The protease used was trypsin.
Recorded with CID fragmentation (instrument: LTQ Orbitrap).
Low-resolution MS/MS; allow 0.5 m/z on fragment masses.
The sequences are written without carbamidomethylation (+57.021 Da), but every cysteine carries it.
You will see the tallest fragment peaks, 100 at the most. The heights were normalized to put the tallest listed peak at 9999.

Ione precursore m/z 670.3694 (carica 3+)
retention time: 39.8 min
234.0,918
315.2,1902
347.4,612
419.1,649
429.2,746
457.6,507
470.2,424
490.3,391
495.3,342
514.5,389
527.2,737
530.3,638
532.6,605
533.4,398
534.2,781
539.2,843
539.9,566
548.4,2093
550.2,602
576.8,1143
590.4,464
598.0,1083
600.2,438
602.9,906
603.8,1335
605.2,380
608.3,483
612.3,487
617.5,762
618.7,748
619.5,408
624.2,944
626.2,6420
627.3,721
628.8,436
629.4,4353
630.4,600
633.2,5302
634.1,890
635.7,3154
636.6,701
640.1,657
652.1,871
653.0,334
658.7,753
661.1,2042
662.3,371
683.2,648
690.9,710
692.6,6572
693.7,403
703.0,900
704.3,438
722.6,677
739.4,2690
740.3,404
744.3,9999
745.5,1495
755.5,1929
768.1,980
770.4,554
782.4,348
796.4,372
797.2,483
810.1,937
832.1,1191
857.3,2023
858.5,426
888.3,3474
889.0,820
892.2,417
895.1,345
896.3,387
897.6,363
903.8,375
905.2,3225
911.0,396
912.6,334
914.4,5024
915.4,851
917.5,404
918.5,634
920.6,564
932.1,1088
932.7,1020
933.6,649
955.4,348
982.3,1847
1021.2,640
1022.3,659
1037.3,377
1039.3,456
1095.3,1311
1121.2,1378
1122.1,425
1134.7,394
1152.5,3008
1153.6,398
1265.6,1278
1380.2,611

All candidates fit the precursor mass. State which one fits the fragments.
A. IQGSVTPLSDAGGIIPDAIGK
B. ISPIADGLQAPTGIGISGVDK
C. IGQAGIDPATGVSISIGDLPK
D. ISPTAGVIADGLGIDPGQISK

Candidate D.

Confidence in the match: high, 99%
Annotated peaks:
* 234.0 = y2
* 315.2 = y6++
* 470.2 = b5
* 527.2 = b6
* 539.2 = b12-H2O++
* 548.4 = b12++
* 576.8 = b13++
* 600.2 = y12++
* 608.3 = b7-H2O
* 624.2 = b14-H2O++
* 626.2 = b7
* 627.3 = b7 isotope
* 629.4 = y6
* 630.4 = y6 isotope
* 633.2 = b14++
* 635.7 = y13++
* 690.9 = b15++
* 692.6 = y14++
* 739.4 = b8 or b16++
* 744.3 = y7
* 768.1 = b17++
* 770.4 = y16++
* 832.1 = b18++
* 857.3 = y8
* 858.5 = y8 isotope
* 888.3 = b19++
* 905.2 = y19++
* 914.4 = y9
* 915.4 = y9 isotope
* 932.1 = b20++
* 1152.5 = b13
* 1153.6 = b13 isotope
* 1265.6 = b14